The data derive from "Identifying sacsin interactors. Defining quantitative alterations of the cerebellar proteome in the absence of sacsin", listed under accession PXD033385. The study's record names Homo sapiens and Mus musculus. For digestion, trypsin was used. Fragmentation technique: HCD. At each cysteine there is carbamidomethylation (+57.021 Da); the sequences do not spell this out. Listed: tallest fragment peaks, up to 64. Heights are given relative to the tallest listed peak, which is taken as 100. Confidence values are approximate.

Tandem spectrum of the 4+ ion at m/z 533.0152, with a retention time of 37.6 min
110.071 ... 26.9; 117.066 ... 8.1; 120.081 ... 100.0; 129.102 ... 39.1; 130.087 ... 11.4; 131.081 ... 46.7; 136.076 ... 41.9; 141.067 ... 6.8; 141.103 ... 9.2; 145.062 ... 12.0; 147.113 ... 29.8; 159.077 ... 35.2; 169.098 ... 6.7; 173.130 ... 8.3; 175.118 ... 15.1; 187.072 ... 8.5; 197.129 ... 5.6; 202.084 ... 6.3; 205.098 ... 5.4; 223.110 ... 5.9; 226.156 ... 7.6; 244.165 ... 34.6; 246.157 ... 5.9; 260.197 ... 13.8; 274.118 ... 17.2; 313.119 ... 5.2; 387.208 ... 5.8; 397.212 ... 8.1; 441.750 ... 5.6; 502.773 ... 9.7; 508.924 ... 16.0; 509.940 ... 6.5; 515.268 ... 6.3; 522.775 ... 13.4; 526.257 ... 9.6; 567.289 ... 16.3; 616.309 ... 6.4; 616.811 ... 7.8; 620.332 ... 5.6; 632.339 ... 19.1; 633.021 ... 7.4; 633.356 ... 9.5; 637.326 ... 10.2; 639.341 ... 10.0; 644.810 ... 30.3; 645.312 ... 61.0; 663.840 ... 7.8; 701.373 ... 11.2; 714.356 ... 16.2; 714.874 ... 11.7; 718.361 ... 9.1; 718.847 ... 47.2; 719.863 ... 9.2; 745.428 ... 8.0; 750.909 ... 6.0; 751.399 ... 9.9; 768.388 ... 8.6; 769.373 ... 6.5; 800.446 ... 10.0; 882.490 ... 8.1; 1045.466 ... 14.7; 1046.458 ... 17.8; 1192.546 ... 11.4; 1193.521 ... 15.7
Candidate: KLEASRPDFFNQEYQTR
Match confidence: weak, 60%
Alternatives: something unlisted - weak, 40%
Neutral mass: 2128.032 Da
Ion assignments:
y1: 175.118
y4: 567.289
b9^2: 522.775
b11-NH3^2: 644.810
immonium F: 120.081
immonium Y: 136.076